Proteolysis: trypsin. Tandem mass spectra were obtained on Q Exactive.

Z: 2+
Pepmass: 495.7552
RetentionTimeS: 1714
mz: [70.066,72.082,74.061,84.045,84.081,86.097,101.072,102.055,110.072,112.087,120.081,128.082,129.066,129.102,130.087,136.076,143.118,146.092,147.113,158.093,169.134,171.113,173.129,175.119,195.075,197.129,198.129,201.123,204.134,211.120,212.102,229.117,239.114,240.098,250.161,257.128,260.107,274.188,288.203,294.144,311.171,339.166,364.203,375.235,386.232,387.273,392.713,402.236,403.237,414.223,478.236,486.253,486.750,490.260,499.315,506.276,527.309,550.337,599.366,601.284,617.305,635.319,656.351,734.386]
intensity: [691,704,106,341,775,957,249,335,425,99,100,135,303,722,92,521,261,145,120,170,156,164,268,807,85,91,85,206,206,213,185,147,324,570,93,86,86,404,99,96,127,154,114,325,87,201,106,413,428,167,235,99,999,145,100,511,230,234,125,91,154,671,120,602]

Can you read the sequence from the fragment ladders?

The neutral mass is 989.496 Da for the 2+ precursor at m/z 495.7552.

The y ions, taken from the C-terminus, build up from water plus a proton (19.018):
y1 175.119: +156.101 = R
y2 288.203: +113.084 = L/I
y3 375.235: +87.032 = S
y4 506.276: +131.041 = M
y5 635.319: +129.043 = E
y6 734.386: +99.067 = V
From the final y ion to the whole peptide (MH+): 256.12 = tentatively Q + Q

Putting the steps together: [gap 256.12]VEMSLR. This is not a full sequence. Each L may be isoleucine.

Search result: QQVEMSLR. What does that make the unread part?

QQ accounts for the 256.12 gap (calc. 256.117).
The peptide's calculated mass is 989.496 Da.

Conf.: confident, 99%
Peak assignments: y1 +R (175.119), y2 +L (288.203), y3 +S (375.235), y4 +M (506.276), y5 +E (635.319), y6 +V (734.386), b2 +QQ (257.128), y1-NH3 (158.093), y5-H2O (617.305), b2-H2O (239.114), b2-NH3 (240.098), b3-NH3 (339.166), a1 (101.072), p-H2O 2+ (486.750), internal SL-CO (173.129), internal SL (201.123), internal VE (229.117), imm(V) (72.082), imm(E-H2O) (84.045), imm(L/I) (86.097), imm(E) (102.055), imm(R-NH3) (112.087)